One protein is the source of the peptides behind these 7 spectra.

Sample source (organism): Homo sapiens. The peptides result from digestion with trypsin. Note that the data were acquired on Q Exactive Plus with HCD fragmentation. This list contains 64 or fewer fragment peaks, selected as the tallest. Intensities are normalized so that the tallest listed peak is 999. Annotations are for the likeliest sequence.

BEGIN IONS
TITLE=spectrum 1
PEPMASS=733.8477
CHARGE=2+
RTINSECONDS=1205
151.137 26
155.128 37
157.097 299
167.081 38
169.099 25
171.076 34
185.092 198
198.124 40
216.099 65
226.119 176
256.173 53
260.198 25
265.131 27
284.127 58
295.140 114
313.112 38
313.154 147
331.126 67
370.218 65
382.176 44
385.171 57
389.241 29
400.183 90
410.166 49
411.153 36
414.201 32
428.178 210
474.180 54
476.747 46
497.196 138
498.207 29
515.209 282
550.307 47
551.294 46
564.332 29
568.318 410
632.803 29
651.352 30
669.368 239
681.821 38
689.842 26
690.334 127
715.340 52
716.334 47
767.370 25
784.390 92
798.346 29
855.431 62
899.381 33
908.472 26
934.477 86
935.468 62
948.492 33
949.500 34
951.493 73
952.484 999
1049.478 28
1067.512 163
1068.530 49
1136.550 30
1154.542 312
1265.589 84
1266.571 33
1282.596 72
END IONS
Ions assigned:
ion	m/z
y1	155.13
y2	256.17
y3	370.22
y5	568.32
y6	669.37
y7	784.39
y8	855.43
y9	952.48
y9²⁺	476.75
y10	1067.51
y11	1154.54
y12	1282.60
y13²⁺	690.33
b2	185.09
b3	313.15
b4	400.18
b5	515.21
b9	899.38
y5-H2O	550.31
y5-NH3	551.29
y6-H2O	651.35
y7-NH3	767.37
y9-H2O	934.48
y9-NH3	935.47
y12-NH3	1265.59
y12-H2O²⁺	632.80
y13-NH3²⁺	681.82
b2-H2O	167.08
b3-H2O	295.14
b4-H2O	382.18
b5-H2O	497.20
a2	157.10
PA internal	169.10
PQ-CO internal	198.12
QS internal	216.10
PQ internal	226.12
DPA internal	284.13
QSD-H2O internal	313.11
QSD internal	331.13
PADT internal	385.17
TPTN internal	414.20
PQSD internal	428.18
Rank 1: SPQSDPADTPTNTK(+8), 99%

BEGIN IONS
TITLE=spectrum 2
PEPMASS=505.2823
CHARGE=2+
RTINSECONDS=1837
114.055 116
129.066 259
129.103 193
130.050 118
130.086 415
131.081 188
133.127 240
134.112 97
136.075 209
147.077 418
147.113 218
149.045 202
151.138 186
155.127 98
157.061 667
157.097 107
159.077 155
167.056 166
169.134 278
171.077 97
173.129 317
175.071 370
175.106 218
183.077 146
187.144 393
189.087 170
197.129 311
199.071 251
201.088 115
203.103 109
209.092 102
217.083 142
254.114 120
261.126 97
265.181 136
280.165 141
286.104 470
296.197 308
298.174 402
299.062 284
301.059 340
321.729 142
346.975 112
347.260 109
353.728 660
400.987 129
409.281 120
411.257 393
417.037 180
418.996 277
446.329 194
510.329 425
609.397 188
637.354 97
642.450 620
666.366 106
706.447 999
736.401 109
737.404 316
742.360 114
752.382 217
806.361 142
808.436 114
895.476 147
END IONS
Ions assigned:
ion	m/z
y1	151.14
y2	298.17
y3	411.26
y4	510.33
y5	609.40
y6	706.45
y6²⁺	353.73
b2	175.07
y1-H2O	133.13
y1-NH3	134.11
y2-H2O	280.17
y3-CH4SO	347.26
y4-CH4SO	446.33
y6-CH4SO	642.45
y6-CH4SO²⁺	321.73
b2-H2O	157.06
b3-H2O	286.10
a2	147.08
PVV internal	296.20
PVVI internal	409.28
Rank 1: SSEPVVIM(ox)K(+4), 99%

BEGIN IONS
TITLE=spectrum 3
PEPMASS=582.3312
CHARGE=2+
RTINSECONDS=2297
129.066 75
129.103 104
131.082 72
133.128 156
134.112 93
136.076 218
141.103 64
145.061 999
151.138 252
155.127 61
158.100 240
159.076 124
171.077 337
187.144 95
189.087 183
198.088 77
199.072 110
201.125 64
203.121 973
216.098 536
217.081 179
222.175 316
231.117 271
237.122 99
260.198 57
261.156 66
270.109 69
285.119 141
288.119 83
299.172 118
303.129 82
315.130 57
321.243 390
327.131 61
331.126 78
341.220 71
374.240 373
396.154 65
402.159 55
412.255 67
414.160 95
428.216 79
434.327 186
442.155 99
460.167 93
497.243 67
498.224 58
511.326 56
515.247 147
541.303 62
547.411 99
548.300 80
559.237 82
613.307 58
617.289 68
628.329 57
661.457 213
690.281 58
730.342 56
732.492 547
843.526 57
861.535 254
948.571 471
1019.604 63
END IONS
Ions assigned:
ion	m/z
y1	151.14
y2	222.18
y3	321.24
y4	434.33
y5	547.41
y6	661.46
y7	732.49
y8	861.54
y9	948.57
y10	1019.60
b2	145.06
b3	216.10
b4	303.13
b8	730.34
y1-H2O	133.13
y1-NH3	134.11
y8-H2O	843.53
b3-H2O	198.09
b4-H2O	285.12
b5-H2O	414.16
GA internal	129.07
AS-CO internal	131.08
AS internal	159.08
SE-CO internal	189.09
SE-H2O internal	199.07
SE internal	217.08
ASE-H2O internal	270.11
ASE internal	288.12
ANL internal	299.17
EAN internal	315.13
NLI internal	341.22
SEAN internal	402.16
ANLI internal	412.26
EANL internal	428.22
Rank 1: SGASEANLIVAK(+4), 99%

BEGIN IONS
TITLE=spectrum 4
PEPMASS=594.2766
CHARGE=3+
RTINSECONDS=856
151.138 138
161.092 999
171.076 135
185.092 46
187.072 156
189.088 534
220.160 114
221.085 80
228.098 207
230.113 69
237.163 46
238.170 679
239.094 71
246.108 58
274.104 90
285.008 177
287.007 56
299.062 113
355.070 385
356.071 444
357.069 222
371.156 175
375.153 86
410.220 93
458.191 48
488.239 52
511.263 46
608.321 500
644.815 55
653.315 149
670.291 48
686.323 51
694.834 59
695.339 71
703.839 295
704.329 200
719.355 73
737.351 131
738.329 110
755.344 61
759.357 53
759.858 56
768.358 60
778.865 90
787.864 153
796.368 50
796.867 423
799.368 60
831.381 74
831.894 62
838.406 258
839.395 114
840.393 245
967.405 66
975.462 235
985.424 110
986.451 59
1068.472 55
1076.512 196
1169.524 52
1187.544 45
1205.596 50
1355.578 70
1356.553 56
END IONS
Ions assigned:
ion	m/z
y1	151.14
y2	238.17
y4	410.22
y5	511.26
y6	608.32
y7	737.35
y8	838.41
y9	975.46
y9²⁺	488.24
y10	1076.51
y12²⁺	653.32
y13²⁺	703.84
y14²⁺	768.36
y15²⁺	796.87
y16²⁺	840.39
b2	189.09
b3	246.11
b4	375.15
y2-H2O	220.16
y7-H2O	719.36
y11-NH3	1187.54
y13-H2O²⁺	694.83
y13-NH3²⁺	695.34
y14-H2O²⁺	759.36
y14-NH3²⁺	759.86
y15-H2O²⁺	787.86
y16-H2O²⁺	831.38
b2-H2O	171.08
b3-H2O	228.10
b5-H2O	458.19
a2	161.09
GE internal	187.07
TQ internal	230.11
SGE internal	274.10
PTGD internal	371.16
Rank 1: TSGETTQTHTEPTGDSK(+4), 99%

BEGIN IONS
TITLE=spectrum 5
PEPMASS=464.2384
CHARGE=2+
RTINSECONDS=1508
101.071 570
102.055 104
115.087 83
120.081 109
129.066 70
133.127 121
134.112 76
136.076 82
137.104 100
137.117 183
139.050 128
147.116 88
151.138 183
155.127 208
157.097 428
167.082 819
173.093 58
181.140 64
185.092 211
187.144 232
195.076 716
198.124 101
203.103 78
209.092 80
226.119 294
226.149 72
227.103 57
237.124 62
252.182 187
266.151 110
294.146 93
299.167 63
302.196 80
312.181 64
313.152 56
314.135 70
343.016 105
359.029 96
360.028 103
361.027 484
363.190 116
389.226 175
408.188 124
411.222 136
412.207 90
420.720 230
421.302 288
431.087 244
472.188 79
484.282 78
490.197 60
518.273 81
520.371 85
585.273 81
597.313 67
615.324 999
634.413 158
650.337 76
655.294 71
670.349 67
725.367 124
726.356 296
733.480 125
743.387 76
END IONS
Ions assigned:
ion	m/z
y1	155.13
y2	302.20
y3	389.23
y4	518.27
y5	615.32
y6	743.39
y7²⁺	420.72
b2	185.09
b3	313.15
y1-H2O	137.12
y5-H2O	597.31
y6-H2O	725.37
y6-NH3	726.36
y6-H2O²⁺	363.19
y7-NH3²⁺	412.21
b2-H2O	167.08
a2	157.10
PES internal	314.14
Q immonium	101.07
E immonium	102.06
F immonium	120.08
Rank 1: SPQPESFK(+8), 99%

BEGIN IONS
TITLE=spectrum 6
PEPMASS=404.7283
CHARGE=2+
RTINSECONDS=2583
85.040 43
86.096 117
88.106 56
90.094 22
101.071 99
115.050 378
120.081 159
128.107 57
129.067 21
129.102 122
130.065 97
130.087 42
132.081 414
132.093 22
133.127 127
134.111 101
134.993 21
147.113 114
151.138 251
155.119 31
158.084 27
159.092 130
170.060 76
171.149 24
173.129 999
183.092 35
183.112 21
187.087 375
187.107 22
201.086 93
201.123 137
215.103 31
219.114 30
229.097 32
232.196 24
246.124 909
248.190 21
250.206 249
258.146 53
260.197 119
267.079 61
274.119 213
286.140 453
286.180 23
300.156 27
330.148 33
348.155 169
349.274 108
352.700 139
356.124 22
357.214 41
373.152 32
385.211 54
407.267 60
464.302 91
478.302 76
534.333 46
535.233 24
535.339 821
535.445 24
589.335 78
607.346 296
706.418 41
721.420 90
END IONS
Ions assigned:
ion	m/z
y1	151.14
y2	250.21
y3	349.27
y4	464.30
y5	535.34
y6	721.42
b2	274.12
y1-H2O	133.13
y1-NH3	134.11
y2-H2O	232.20
y6-NH3²⁺	352.70
a2	246.12
ADV internal	286.14
WAD internal	373.15
ADVV internal	385.21
W immonium	159.09
Rank 1: SWADVVK(+4), 99%

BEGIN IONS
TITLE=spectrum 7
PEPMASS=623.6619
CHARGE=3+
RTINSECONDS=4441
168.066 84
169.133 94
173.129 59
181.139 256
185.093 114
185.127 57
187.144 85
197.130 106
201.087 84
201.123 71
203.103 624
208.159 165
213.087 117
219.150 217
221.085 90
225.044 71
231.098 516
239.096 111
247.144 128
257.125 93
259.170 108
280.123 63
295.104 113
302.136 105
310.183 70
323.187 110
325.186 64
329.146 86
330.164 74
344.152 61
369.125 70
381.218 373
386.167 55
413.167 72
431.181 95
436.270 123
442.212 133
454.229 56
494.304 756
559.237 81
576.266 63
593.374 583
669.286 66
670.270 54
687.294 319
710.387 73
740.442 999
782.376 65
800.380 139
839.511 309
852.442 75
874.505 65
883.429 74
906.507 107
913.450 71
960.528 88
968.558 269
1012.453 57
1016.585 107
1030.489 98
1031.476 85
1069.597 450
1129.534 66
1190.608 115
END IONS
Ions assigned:
ion	m/z
y1	181.14
y2	310.18
y3	381.22
y4	494.30
y5	593.37
y6	740.44
y7	839.51
y8	968.56
y9	1069.60
b2	231.10
b3	302.14
b4	431.18
b5	559.24
b6	687.29
b7	800.38
b10	1129.53
b2-H2O	213.09
b4-H2O	413.17
b6-H2O	669.29
b6-NH3	670.27
b7-H2O	782.38
b8-H2O	883.43
b9-H2O	1012.45
a2	203.10
EA internal	201.09
VF-CO internal	219.15
VF internal	247.14
QQ internal	257.13
AEQ internal	329.15
TEV internal	330.16
EQQ internal	386.17
Rank 1: TEAEQQITEVFVLAER(+6), 99%

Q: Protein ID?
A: Proliferation marker protein Ki-67 (MKI67, P46013).